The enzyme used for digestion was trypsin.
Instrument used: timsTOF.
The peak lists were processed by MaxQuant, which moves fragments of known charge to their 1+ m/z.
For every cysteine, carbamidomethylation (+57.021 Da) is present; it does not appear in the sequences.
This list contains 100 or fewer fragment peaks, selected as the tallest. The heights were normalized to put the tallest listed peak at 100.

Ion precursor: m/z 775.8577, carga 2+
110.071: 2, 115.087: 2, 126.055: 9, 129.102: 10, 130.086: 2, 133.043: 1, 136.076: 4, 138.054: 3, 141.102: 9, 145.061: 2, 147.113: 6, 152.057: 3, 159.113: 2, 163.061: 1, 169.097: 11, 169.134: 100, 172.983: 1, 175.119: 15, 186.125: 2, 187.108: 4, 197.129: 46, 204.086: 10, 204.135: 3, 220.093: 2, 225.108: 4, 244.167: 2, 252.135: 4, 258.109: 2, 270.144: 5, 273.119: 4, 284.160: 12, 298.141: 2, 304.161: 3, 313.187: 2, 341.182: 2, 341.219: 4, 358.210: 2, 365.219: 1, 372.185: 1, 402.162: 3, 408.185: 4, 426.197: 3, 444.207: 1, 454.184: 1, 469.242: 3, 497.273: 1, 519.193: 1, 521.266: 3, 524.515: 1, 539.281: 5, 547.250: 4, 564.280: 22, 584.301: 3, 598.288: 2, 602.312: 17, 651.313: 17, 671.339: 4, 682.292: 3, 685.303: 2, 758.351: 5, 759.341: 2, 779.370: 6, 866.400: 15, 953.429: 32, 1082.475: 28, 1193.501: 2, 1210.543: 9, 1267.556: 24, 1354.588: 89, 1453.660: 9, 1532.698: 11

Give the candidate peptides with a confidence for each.
1. PVSGQESSQSPYER: 0.99

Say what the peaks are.
136.076: immonium Y | 145.061: internal SG | 159.113: internal VS-CO | 169.097: internal VS-H2O | 169.134: a2 | 175.119: y1 | 187.108: internal VS | 197.129: b2 | 258.109: internal QE | 273.119: internal SGQ | 284.160: b3 | 304.161: y2 | 313.187: a4 | 341.182: b4 | 372.185: internal VSGQ | 402.162: internal SGQE | 469.242: b5 | 547.250: y4-NH3 | 564.280: y4 | 598.288: b6 | 651.313: y5 | 779.370: y6 | 866.400: y7 | 953.429: y8 | 1082.475: y9 | 1193.501: y10-NH3 | 1210.543: y10 | 1267.556: y11 | 1354.588: y12 | 1453.660: y13